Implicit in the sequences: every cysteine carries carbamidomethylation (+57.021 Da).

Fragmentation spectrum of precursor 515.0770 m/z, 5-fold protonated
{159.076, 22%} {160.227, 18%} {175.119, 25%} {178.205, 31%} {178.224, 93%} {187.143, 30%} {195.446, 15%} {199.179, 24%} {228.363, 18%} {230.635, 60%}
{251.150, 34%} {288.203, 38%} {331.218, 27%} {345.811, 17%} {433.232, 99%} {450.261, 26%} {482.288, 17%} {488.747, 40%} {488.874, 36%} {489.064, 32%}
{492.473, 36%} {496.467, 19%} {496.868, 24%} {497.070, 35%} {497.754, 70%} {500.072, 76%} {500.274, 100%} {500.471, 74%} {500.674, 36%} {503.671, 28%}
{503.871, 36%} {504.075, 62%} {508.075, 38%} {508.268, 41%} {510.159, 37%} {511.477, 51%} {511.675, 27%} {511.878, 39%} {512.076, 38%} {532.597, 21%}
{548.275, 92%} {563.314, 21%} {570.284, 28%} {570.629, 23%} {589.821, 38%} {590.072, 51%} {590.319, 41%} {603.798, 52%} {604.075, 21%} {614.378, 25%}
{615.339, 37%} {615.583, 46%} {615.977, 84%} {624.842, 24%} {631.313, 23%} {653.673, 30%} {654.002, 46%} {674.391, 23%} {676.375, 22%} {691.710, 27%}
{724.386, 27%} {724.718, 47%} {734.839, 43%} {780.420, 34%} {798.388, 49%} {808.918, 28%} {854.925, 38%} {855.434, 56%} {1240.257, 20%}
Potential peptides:
* GTK[+114.0429]VILHLKEDQTEYLEERR, 99%
Chemical formula: C111H183N33O37 | Mass error: +1.3 ppm | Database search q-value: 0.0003 | Neutral mass: 2570.349 Da | Order taken from the database: K9-D11, Y15-E17
Interpreted peaks: 500.274: b4, 433.232: y6(2+), 548.275: y8(2+), 615.977: y14(3+), 497.754: y7(2+), 504.075: y19(5+)+2i, 230.635: y3(2+), 603.798: y9-NH3(2+), 511.477: p-H2O(5+), 798.388: y12(2+), 724.718: y17(3+)+i, 654.002: y15(3+)+i, 488.747: y7-H2O(2+), 511.878: p-NH3(5+)+i, 512.076: p-NH3(5+)+2i, 854.925: y13(2+), 503.871: y19(5+)+i, 780.420: b13-H2O(2+), 653.673: y15(3+), 503.671: y19(5+), 570.284: y13(3+), 724.386: y17(3+), 331.218: y2, 511.675: p-NH3(5+), 450.261: b11(3+), 175.119: y1, 159.076: b2, 532.597: y12(3+)

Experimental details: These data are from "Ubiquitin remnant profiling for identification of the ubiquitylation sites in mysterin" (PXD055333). Sampled organism(s): Homo sapiens. The sample: strain: HEK293T; material: cells; genotype: mysterin RING finger mutant (H4014N) overexpression; extract: K-ε-GG ubiquitin remnant peptide enrichment. The peptides come from proteins digested with trypsin. Instrument: Orbitrap Fusion Lumos; fragmentation: HCD.